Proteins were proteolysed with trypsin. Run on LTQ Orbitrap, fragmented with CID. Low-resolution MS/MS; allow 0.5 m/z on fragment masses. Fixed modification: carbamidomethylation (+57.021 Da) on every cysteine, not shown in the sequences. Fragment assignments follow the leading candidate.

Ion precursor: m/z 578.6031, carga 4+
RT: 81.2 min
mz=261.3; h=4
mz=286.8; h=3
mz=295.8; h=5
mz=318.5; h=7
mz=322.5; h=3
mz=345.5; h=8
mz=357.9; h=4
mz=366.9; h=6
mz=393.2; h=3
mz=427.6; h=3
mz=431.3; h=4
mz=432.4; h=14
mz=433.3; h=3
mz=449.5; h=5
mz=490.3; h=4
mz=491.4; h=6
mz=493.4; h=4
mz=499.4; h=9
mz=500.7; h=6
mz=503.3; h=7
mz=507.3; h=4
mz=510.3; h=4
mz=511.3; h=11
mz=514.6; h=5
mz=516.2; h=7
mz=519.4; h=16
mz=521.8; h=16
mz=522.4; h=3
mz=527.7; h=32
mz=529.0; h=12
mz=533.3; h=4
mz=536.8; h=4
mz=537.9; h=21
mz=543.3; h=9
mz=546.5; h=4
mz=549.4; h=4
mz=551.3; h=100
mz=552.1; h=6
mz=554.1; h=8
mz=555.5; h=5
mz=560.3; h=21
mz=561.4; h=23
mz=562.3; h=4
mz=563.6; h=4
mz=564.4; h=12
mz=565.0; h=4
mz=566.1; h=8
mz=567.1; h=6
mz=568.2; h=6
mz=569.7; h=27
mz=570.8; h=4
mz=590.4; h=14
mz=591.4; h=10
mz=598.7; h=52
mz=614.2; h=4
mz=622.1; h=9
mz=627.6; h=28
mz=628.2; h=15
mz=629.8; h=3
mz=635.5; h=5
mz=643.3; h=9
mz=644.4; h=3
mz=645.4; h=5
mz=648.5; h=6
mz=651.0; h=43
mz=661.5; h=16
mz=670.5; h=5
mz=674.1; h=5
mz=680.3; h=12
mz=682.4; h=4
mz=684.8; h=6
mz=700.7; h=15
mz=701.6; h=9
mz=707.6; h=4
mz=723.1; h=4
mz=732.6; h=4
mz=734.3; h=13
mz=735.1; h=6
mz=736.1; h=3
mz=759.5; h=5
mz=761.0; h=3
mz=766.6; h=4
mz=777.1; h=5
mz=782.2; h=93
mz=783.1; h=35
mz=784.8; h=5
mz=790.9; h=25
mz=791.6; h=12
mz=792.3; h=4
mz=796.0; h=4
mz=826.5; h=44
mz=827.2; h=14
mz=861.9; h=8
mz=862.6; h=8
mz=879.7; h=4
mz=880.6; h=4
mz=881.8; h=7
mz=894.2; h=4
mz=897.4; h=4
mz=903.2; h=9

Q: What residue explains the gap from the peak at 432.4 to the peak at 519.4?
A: The peaks are 87.0 apart, matching serine (S) with residue mass 87.0.

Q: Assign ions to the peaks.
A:
345.5: y3 +GLR
432.4: y4 +S
519.4: y5 +S
590.4: y6 +A
661.5: y7 +A
862.6: b8
529.0: b10++ +PP
734.3: b14++
790.9: b15++ +L
826.5: b16++ +A
551.3: b16+++
598.7: b18+++ +AA
527.7: b15+++ or y11-H2O++
433.3: y4 iso1

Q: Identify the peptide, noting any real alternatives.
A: VALHALTRPPALLLLAAASSGLR 98%